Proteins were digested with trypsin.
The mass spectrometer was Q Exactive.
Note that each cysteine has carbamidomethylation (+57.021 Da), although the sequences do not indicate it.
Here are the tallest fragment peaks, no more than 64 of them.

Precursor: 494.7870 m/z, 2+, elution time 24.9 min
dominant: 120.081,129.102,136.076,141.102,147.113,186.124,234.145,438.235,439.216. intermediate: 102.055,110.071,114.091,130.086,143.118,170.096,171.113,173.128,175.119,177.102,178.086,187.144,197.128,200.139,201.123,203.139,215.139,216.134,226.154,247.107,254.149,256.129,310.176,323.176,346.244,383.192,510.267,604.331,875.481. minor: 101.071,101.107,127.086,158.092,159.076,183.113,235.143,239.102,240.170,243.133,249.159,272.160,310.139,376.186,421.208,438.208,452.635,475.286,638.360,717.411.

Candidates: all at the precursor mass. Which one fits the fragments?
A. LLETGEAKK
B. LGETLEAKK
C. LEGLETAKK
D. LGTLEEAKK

D = LGTLEEAKK.

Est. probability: 99%
Peak assignments:
y1 147.11
y3 346.24
y4 475.29
y5 604.33
y6 717.41
y8 875.48
b2 171.11
b3 272.16
y1-H2O 129.10
y1-NH3 130.09
b3-H2O 254.15
a2 143.12
immonium K 101.11
immonium E 102.06